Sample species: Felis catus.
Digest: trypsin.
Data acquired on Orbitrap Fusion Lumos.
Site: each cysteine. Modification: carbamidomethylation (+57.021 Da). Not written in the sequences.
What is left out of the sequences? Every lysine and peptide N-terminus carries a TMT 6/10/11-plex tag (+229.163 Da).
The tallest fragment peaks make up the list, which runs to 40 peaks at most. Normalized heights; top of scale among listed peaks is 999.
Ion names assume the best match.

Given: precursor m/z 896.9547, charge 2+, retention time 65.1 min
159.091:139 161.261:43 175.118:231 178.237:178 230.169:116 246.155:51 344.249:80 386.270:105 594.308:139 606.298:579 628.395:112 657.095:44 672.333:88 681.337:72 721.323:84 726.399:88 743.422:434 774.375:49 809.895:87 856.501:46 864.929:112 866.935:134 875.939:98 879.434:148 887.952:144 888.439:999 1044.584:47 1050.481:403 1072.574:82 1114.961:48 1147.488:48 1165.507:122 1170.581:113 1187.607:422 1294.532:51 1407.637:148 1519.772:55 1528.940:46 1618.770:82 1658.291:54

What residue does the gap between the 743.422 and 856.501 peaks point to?
Subtraction gives 113.079, which matches the residue mass of leucine or isoleucine (L/I) (113.084).

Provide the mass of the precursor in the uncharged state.
1791.895 Da, found by subtracting 1.00728 from the m/z and multiplying the difference by 2.

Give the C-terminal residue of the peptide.
Arginine (R)

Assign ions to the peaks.
175.118: y1 +R
246.155: y2 +A
606.298: y5 +SSW
721.323: y6 +D
1050.481: y9 +ISE
1165.507: y10 +D
1407.637: y12 +LE
386.270: b1 +R
628.395: b3 +LE
743.422: b4 +D
856.501: b5 +I
1072.574: b7 +SE
1187.607: b8 +D
594.308: b8++
681.337: b10++ +SS
774.375: b11++ +W
1618.770: b12 +A
809.895: b12++
1147.488: y10-H2O
726.399: b4-NH3
1170.581: b8-NH3
672.333: b10-H2O++
1044.584: a7
887.952: parent-H2O++
888.439: parent-NH3++
159.091: imm(W)
230.169: whole tag

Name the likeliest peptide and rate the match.
RLEDISEDSSWAR
ID confidence: 99%
Next best: none